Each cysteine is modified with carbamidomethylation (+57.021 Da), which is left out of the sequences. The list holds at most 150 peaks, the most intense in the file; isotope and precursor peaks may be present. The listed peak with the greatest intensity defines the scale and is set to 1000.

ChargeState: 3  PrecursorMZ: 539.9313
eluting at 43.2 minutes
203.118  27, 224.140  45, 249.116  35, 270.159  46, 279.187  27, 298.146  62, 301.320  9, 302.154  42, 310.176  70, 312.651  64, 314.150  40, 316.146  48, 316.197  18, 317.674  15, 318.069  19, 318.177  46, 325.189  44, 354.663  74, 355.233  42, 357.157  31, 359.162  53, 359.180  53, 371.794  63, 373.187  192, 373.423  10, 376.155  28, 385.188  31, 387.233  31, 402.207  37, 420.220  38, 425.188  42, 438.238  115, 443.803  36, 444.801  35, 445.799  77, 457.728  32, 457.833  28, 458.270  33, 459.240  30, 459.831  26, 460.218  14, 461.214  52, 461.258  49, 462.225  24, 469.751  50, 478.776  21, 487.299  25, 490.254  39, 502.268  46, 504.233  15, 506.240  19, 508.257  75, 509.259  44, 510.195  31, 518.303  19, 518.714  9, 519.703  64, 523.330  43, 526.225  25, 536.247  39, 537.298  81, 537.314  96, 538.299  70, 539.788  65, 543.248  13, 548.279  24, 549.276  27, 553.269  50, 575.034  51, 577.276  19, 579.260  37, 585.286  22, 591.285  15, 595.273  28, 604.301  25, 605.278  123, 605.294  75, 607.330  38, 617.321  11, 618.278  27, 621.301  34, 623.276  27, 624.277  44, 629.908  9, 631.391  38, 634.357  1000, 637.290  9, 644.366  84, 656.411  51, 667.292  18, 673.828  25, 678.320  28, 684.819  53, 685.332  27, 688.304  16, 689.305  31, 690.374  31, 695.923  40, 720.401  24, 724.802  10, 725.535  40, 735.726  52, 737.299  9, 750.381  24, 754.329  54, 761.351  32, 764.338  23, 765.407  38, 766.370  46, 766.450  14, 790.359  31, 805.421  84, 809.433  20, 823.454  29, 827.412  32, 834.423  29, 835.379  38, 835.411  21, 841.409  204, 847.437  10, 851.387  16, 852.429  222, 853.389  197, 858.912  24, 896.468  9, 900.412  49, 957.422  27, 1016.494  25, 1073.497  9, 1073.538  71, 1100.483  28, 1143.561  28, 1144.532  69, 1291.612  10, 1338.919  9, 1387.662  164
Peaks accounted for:
- y_2 +YK, 310.18
- y_3 +Q, 438.24
- y_4 +V, 537.30
- y_5 +P, 634.36
- y_6 +M, 765.41
- y_7 +S, 852.43
- y_8++ +Y, 508.26
- y_10 +AG, 1143.56
- y_12 +PF, 1387.66
- b_7, 766.37
- b_8 +S, 853.39
- y_5-NH3, 617.32
- y_7-H2O, 834.42
- y_7-NH3, 835.41
- y_11-NH3++, 637.29
- y_12-H2O++, 685.33
- b_6-H2O, 585.29
- b_8-H2O, 835.38
- a_2, 203.12
- int. PVQ, 325.19
- int. PFAG, 373.19
- int. PFAGY, 536.25
Suggested sequence: MVPFAGYSMPVQYK
ID confidence: 99%
Mods: none; Theoretical neutral mass: 1616.7731 Da; Intensity explained: 37%; Bonds covered: 9 of 13; Protein: aminomethyltransferase (gcvT, A0A0H3CD57); Location: 27-40; Organism: Caulobacter vibrioides; Residues the ladder does not order: M1-V2, P3-F4, A5-G6, Y13-K14

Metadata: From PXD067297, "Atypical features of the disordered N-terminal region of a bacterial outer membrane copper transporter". The sample originates from Caulobacter vibrioides NA1000. Proteins were digested with trypsin. The experiment used timsTOF Pro as its mass spectrometer.